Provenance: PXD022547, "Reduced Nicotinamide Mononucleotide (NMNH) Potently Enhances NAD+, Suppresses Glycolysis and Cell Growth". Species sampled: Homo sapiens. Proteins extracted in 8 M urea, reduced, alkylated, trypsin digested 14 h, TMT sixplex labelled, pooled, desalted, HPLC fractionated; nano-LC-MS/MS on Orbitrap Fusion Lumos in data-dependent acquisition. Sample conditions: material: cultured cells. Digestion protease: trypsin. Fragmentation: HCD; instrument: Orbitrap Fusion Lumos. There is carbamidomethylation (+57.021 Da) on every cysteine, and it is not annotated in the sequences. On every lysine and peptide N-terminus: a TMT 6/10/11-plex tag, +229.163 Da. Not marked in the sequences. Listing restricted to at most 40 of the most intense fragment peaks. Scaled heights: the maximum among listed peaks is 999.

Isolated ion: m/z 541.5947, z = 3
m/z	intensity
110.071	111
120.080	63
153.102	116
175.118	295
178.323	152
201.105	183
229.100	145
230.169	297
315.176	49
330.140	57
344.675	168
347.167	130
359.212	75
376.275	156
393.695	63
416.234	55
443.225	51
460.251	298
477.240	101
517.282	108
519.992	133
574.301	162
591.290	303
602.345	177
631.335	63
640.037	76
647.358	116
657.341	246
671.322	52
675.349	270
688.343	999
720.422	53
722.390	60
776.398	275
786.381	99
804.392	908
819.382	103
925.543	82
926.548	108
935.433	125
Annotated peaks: 175.12 -> y1; 347.17 -> y3; 460.25 -> y4; 591.29 -> y5; 688.34 -> y6; 344.68 -> y6^2; 819.38 -> y7; 359.21 -> b1; 416.23 -> b2; 517.28 -> b3; 574.30 -> b4; 675.35 -> b5; 804.39 -> b6; 935.43 -> b7; 330.14 -> y3-NH3; 443.23 -> y4-NH3; 671.32 -> y6-NH3; 657.34 -> b5-H2O; 786.38 -> b6-H2O; 647.36 -> a5; 776.40 -> a6; 201.11 -> internal-MP-CO; 229.10 -> internal-MP; 230.17 -> tag ion
Top hit: EGTGTEMPMIGDR
Confidence: 0.99
Close rivals: none found
Calculated monoisotopic mass: 1621.7643 Da | Mass error: -1.2 ppm | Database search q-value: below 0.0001 | Protein: Peptidyl-prolyl cis-trans isomerase FKBP4 (FKBP4, Q02790) | Position in protein: 40-52 | Measured neutral mass: 1621.762 Da | Residues whose order the peaks leave open: G11-D12